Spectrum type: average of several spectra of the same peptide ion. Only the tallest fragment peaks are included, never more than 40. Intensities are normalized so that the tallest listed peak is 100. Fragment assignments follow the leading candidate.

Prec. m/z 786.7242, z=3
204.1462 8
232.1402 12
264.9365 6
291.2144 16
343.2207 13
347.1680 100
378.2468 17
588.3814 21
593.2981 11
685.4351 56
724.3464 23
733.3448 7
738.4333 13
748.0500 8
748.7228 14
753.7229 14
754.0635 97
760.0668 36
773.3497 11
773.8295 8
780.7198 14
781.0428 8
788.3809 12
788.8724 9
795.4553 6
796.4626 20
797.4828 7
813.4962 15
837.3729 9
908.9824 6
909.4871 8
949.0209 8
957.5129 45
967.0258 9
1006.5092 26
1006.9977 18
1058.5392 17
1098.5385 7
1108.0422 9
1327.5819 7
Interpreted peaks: a1 = 204.1462; b1 = 232.1402; y1 = 291.2144; y5^2+ = 343.2207; b2 = 347.1680; y2 = 378.2468; y4 = 588.3814; b10-98^2+ = 593.2981; y5 = 685.4351; b12-98^2+ = 724.3464; precursor-98^3+ = 754.0635; b12^2+ = 773.3497; precursor-18^3+ = 780.7198; precursor-17^3+ = 781.0428; b13-98^2+ = 788.3809; b13-98^2+ 13C = 788.8724; y6-17 = 796.4626; y6 = 813.4962; b13^2+ = 837.3729; y15-98^2+ = 908.9824; y15-98^2+ 13C = 909.4871; y16-98^2+ = 957.5129; y16^2+ = 1006.5092; y16^2+ 13C = 1006.9977
Possible peptides:
1. (itraq4)-SDPS(ph)LTSQRSFDQPPLSK(itraq4) | possible, 50%
2. (itraq4)-SDPSLT(ph)SQRSFDQPPLSK(itraq4) | unlikely, 20%
3. (itraq4)-SDPSLTS(ph)QRSFDQPPLSK(itraq4) | unlikely, 15%
4. (itraq4)-SDPSLTSQRS(ph)FDQPPLSK(itraq4) | unlikely, 10%
Protein: Arf-GAP with Rho-GAP domain, ANK repeat and PH domain-containing protein 3 (Arap3, Q8R5G7); Species: Mus musculus

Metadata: The sample was prepared from Mus musculus. Dissociation method: HCD.